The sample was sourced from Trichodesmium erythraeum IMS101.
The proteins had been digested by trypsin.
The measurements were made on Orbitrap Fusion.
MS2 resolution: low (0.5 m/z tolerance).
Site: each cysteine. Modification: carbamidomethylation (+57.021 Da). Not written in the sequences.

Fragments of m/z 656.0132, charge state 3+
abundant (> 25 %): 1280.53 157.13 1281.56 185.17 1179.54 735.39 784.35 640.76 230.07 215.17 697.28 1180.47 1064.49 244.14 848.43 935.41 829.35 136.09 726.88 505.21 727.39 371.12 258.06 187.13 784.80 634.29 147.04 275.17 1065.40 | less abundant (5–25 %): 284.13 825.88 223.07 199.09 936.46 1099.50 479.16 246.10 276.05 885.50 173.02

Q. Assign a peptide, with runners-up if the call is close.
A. ALLTSSITDESLTETEKK
Confidence: almost certain

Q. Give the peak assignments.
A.
147.04	y1
157.13	a2
185.17	b2
258.06	y2-NH3
275.17	y2
505.21	y4
634.29	y5
640.76	y11(2+)
697.28	y12(2+)
735.39	y6
784.35	y14(2+)
825.88	y15-H2O(2+)
848.43	y7
935.41	y8
936.46	y8+i
1064.49	y9
1065.40	y9+i
1179.54	y10
1180.47	y10+i
1280.53	y11
1281.56	y11+i

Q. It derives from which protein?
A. Methyltransferase type 11 (Tery_3753, Q10Y69), residues 1606 to 1623.

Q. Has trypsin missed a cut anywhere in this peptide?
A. Missed after K17; count 1.

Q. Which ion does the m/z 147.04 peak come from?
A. Identity of m/z 147.04: y1 - the last residue (K), charge 1+.

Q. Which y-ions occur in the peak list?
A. y1, y2, y4, y5, y6, y7, y8, y9, y10, y11, y12 and y14.